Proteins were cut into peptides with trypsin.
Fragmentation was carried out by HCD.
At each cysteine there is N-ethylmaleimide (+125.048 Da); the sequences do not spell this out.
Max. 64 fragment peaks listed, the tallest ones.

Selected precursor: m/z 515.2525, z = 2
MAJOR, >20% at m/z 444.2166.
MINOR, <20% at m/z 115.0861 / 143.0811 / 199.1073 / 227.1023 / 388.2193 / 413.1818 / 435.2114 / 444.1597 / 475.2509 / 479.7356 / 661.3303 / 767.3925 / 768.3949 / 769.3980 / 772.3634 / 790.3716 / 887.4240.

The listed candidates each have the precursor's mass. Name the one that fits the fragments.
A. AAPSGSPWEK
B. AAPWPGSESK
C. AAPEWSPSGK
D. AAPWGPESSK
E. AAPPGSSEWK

C - AAPEWSPSGK.

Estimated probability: 99%
Matched peaks: 444.2166 [y8++]; 661.3303 [y6]; 887.4240 [y8]; 227.1023 [int. PE]; 790.3716 [y7]; 199.1073 [int. PE-CO]; 388.2193 [y4]; 475.2509 [y5]; 115.0861 [a2]; 435.2114 [y8-H2O++]; 143.0811 [b2]; 479.7356 [y9++]; 413.1818 [int. PEW]; 772.3634 [y7-H2O]